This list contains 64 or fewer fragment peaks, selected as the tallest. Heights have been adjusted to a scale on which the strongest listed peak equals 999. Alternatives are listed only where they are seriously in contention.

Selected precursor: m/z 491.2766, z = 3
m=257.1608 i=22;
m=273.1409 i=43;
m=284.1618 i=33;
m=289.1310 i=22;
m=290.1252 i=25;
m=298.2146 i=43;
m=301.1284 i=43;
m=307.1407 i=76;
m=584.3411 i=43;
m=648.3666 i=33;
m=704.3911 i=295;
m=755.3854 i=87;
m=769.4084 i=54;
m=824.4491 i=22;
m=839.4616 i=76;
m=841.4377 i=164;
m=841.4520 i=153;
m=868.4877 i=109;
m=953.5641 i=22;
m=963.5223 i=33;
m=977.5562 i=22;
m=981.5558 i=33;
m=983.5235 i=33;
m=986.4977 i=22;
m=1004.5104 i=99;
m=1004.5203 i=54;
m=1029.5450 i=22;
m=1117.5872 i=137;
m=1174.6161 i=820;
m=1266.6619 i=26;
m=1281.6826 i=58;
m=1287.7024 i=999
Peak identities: b(3) = 298.2146; y(2) = 307.1407; y(6) = 704.3911; y(7) = 841.4377; y(8) = 1004.5104; y(9) = 1117.5872; y(10) = 1174.6161; y(11) = 1287.7024
Candidate: ALIGLYHGQVLC[Carbamidomethyl]K 0.99
Molecular formula: C67H110N18O17S
Calculated monoisotopic mass: 1470.8017 Da
Mass error: +4.3 ppm
Matched intensity: 71%
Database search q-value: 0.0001
Measured neutral mass: 1470.808 Da
Order not shown by the fragments: A1-L2, G8-L11, C12-K13

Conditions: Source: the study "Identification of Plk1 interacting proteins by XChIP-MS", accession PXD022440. The sample analysed here came from Xenopus laevis. The proteins were cleaved with trypsin. The mass spectrometer used for acquisition was TripleTOF 4600.